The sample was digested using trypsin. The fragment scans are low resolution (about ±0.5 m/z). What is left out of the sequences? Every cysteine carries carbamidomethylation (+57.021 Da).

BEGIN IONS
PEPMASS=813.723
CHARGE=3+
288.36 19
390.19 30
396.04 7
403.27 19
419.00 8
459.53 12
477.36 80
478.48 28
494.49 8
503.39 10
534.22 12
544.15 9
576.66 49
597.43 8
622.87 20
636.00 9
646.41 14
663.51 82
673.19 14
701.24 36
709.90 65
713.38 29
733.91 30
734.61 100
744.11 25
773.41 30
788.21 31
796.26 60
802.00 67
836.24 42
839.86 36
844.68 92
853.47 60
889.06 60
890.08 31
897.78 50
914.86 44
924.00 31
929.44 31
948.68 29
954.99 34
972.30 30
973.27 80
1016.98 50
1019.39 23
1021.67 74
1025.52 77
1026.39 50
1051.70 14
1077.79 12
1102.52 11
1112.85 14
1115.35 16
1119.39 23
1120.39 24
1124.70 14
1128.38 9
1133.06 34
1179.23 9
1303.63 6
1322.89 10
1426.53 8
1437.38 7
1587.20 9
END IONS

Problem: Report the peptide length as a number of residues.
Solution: 22 amino acid residues.

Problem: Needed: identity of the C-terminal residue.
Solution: R = arginine.

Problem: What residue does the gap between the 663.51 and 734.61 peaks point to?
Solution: The gap comes to 71.10. The residue that fits is alanine (A), residue mass 71.04.

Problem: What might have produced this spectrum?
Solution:
1) ALW(+31.99)ENGTYQHSVSSLASVSSQR: very likely, 85%
2) anything else: long shot, 15%

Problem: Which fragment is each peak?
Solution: {"y3": 390.19, "b3": 403.27, "y4": 477.36, "y4 isotope": 478.48, "b5": 646.41, "y6": 663.51, "y13++": 673.19, "b12++": 709.90, "y7": 734.61, "b14-H2O++": 788.21, "b15-H2O++": 844.68, "b15++": 853.47, "b16++": 889.06, "y17++": 897.78, "b18-H2O++": 973.27, "y19++": 1019.39, "y10": 1021.67, "b19++": 1025.52, "y20-H2O++": 1119.39, "y20++": 1128.38, "b21++": 1133.06}

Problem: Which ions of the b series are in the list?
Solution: b3, b5, b12, b15, b16, b19 and b21.

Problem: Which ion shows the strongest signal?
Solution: At m/z 734.61 the ion is y7, which denotes the last 7 residues (ASVSSQR), charge 1+.